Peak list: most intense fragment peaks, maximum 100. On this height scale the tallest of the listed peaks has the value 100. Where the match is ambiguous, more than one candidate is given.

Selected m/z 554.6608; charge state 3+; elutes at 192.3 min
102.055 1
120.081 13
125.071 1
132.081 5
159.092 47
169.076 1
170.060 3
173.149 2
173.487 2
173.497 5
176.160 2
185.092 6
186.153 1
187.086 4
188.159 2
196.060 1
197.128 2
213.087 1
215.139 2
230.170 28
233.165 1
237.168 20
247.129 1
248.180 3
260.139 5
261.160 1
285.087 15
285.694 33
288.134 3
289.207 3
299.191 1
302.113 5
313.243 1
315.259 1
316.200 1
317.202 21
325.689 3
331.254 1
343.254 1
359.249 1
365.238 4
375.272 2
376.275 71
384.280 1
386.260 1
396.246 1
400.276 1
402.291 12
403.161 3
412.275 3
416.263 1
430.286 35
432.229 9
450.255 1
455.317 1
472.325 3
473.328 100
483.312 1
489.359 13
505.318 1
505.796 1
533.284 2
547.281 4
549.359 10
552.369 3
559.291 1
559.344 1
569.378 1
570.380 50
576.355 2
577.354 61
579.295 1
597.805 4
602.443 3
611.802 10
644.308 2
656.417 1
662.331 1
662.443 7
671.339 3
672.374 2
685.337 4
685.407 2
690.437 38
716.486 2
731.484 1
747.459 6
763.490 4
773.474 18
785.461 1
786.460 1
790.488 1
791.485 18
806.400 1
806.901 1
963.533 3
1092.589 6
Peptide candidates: {"[TMT6plex]-SIFLTWDPPK[TMT6plex]": "99%"}
Modifications: a TMT 6/10/11-plex tag on the N-terminus and a TMT 6/10/11-plex tag on K10; Molecular formula: C75[13C]8H126N14[15N]2O19; Theoretical neutral mass: 1660.9594 Da; Mass error: +0.7 ppm; Observed mass: 1660.961 Da; Order taken from the database: none
Assigned peaks:
473.328  y2
376.275  y1
577.354  b3
570.380  y3
159.092  imm W
690.437  b4
430.286  b2
285.694  y3(2+)
230.170  intact tag
317.202  b1
237.168  y2(2+)
791.485  b5
773.474  b5-H2O
120.081  imm F
402.291  a2
549.359  a3
662.443  a4
1092.589  b7
185.092  internal DP-CO
260.139  internal TW-CO
302.113  internal WD
763.490  a5
289.207  a1
288.134  internal TW
552.369  y3-H2O
412.275  b2-H2O
403.161  internal TWD
197.128  internal LT-H2O
215.139  internal LT
685.407  y4
233.165  internal IF-CO
213.087  internal DP
359.249  y1-NH3
559.344  b3-H2O
261.160  internal IF
455.317  y2-H2O

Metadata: Source organism: Sus scrofa domesticus. The sample: strain: Large White; material: myocardial tissue. Proteolysis was carried out with trypsin. The spectra come from Orbitrap Fusion, and fragmentation was by HCD.